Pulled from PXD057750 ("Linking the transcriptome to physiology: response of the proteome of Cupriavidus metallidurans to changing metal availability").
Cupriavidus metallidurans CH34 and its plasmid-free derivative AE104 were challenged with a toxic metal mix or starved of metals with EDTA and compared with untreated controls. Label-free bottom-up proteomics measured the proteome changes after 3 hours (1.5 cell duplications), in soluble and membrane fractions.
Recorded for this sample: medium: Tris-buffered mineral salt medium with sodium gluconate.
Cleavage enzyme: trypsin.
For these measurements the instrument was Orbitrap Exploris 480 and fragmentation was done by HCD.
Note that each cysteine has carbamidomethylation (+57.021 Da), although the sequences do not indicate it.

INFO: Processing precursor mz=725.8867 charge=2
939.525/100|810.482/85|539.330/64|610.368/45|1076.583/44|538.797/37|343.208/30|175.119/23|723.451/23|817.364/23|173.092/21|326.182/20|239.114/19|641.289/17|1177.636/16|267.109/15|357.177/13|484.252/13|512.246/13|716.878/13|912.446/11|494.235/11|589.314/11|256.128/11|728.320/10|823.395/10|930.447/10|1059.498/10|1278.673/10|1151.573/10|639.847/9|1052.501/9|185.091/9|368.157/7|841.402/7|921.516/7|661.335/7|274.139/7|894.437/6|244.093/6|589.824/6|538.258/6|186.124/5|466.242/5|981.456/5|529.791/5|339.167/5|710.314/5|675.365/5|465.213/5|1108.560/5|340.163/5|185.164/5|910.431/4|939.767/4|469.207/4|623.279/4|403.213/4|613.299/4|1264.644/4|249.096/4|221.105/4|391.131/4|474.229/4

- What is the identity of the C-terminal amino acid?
  Arginine, symbol R.

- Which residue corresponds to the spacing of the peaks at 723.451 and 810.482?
  That is a gap of 87.031, so it matches serine (S) (residue mass 87.032).

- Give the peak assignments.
  b(2) = 173.092, y(1) = 175.119, internal TH-H2O = 221.105, internal TH = 239.114, internal HE-H2O = 249.096, b(3)-H2O = 256.128, internal HE = 267.109, b(3) = 274.139, y(3)-NH3 = 326.182, internal TTH = 340.163, y(3) = 343.208, b(4)-H2O = 357.177, internal THE = 368.157, internal TTHE = 469.207, a(5) = 484.252, b(5)-H2O = 494.235, b(5) = 512.246, y(10)-H2O²⁺ = 529.791, y(10)²⁺ = 538.797, y(5) = 539.330, y(11)²⁺ = 589.314, y(6) = 610.368, b(6)-H2O = 623.279, y(12)²⁺ = 639.847, b(6) = 641.289, y(13)²⁺ = 675.365, b(7)-H2O = 710.314, precursor-H2O²⁺ = 716.878, y(7) = 723.451, b(7) = 728.320, y(8) = 810.482, b(8)-H2O = 823.395, b(8) = 841.402, b(9)-H2O = 894.437, b(9) = 912.446, y(9)-H2O = 921.516, y(9) = 939.525, y(10) = 1076.583, b(11) = 1108.560, y(11) = 1177.636, y(12) = 1278.673

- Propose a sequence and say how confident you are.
  - TATTHESLAPVPAR: secure, 99%
Likely interfering peptide: NEM(ox)EIGENNPMR, charge 2, m/z 725.31; its peaks: b(2) = 244.093, b(3) = 391.131, y(3) = 403.213, y(7) = 817.364, y(8) = 930.447